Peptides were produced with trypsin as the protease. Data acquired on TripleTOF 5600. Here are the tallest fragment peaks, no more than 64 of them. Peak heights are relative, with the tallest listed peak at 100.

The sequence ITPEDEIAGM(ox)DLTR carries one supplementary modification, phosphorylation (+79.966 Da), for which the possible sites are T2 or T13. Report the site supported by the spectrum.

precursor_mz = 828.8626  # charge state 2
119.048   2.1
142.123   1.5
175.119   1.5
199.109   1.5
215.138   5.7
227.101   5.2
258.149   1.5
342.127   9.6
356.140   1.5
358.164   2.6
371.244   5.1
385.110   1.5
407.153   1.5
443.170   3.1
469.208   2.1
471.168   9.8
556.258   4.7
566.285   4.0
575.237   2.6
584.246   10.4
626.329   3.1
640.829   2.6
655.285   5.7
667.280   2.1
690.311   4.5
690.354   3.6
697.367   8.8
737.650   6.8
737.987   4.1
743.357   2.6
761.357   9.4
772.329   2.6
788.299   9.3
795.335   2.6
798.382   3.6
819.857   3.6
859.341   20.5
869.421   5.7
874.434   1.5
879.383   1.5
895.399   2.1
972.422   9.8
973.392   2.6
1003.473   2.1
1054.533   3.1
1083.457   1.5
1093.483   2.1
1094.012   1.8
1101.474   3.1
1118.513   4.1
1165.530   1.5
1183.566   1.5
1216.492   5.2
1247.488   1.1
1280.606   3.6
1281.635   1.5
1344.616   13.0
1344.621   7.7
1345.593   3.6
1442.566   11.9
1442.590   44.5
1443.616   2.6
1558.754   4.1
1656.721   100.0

The signal assigned to y4 at 584.246, y7 at 859.341 and y12 at 1442.590 is compatible with T13 and not with T2. The modification is on T13: ITPEDEIAGM(ox)DLT(ph)R.

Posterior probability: 0.99
Explained peaks: y1 175.119, y2 356.140, y4 584.246, y6 788.299, y7 859.341, y8 972.422, y9 1101.474, y10 1216.492, y12 1442.590, y13^2 772.329, b2 215.138, b5 556.258, b7 798.382, b8 869.421, y3-H3PO4 371.244, y6-H3PO4 690.311, y7-H3PO4 761.357, y7-CH4SO 795.335, y8-H3PO4 874.434, y9-H3PO4 1003.473, y9-H2O 1083.457, y10-H3PO4 1118.513, y12-H3PO4 1344.616, b6-H2O 667.280, parent-H2O^2 819.857, parent 1656.721, int. TP 199.109, int. PE 227.101, int. PED 342.127, int. DEI 358.164